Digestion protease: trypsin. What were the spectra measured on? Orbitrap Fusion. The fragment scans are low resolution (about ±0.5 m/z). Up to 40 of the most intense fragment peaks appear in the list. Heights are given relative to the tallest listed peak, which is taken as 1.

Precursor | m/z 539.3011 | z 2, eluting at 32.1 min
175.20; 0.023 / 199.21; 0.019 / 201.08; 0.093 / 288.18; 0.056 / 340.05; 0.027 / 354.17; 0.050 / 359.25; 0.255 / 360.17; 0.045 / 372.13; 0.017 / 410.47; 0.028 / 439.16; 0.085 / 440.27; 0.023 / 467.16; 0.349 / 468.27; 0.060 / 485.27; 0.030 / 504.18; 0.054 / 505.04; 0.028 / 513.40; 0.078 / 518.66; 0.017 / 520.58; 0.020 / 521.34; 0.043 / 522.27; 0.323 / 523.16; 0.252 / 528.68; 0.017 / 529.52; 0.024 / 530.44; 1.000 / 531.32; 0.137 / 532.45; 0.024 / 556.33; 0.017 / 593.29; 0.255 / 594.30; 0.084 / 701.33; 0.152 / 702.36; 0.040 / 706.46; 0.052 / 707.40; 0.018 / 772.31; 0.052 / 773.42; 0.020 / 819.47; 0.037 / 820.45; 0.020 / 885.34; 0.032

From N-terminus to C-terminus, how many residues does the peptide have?
It contains 9 residues.

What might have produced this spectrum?
EELLAYALR (firm)

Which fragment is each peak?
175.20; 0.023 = y1 / 199.21; 0.019 = ? / 201.08; 0.093 = ? / 288.18; 0.056 = y2 / 340.05; 0.027 = ? / 354.17; 0.050 = b3-H2O / 359.25; 0.255 = y3 / 360.17; 0.045 = y3 isotope / 372.13; 0.017 = b3 / 410.47; 0.028 = y7++ / 439.16; 0.085 = ? / 440.27; 0.023 = ? / 467.16; 0.349 = b4-H2O / 468.27; 0.060 = b4-H2O isotope / 485.27; 0.030 = b4 / 504.18; 0.054 = ? / 505.04; 0.028 = ? / 513.40; 0.078 = ? / 518.66; 0.017 = ? / 520.58; 0.020 = ? / 521.34; 0.043 = ? / 522.27; 0.323 = y4 / 523.16; 0.252 = ? / 528.68; 0.017 = ? / 529.52; 0.024 = ? / 530.44; 1.000 = precursor-H2O++ / 531.32; 0.137 = ? / 532.45; 0.024 = ? / 556.33; 0.017 = b5 / 593.29; 0.255 = y5 / 594.30; 0.084 = y5 isotope / 701.33; 0.152 = b6-H2O / 702.36; 0.040 = ? / 706.46; 0.052 = y6 / 707.40; 0.018 = y6 isotope / 772.31; 0.052 = b7-H2O / 773.42; 0.020 = b7-H2O isotope / 819.47; 0.037 = y7 / 820.45; 0.020 = y7 isotope / 885.34; 0.032 = ?

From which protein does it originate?
ATPase (B2M23_18755, A0AAC9QXC1), residues 230 to 238; number of other genes with the same peptide: 2.

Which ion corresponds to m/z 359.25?
It is y3 at m/z 359.25: the last 3 residues (ALR), charge 1+.

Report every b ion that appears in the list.
b3, b4 and b5.

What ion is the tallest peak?
The ion precursor-H2O++ gives the peak at m/z 530.44; it corresponds to the whole peptide after loss of water.